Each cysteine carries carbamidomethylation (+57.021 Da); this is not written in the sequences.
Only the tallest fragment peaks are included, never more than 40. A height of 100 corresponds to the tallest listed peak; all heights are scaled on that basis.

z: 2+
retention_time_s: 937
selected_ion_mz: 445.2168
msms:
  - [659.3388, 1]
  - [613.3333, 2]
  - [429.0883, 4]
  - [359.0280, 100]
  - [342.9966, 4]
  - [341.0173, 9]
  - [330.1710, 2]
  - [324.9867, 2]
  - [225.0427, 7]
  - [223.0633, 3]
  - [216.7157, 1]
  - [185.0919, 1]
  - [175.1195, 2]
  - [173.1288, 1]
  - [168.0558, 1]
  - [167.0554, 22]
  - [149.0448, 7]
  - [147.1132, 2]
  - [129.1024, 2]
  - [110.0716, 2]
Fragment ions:
m/z 147.1132: y1
m/z 659.3388: y6
m/z 330.1710: y6^2
m/z 129.1024: y1-H2O
Matches:
- ETPQASEK (fairly high)
PTMs: none | Formula: C36H60N10O16 | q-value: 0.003 | Protein's organism: Homo sapiens

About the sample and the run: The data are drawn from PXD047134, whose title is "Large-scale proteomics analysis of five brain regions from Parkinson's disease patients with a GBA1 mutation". Taxon: Homo sapiens. Proteins were subjected to digestion with trypsin. Acquisition: HCD on Q Exactive HF.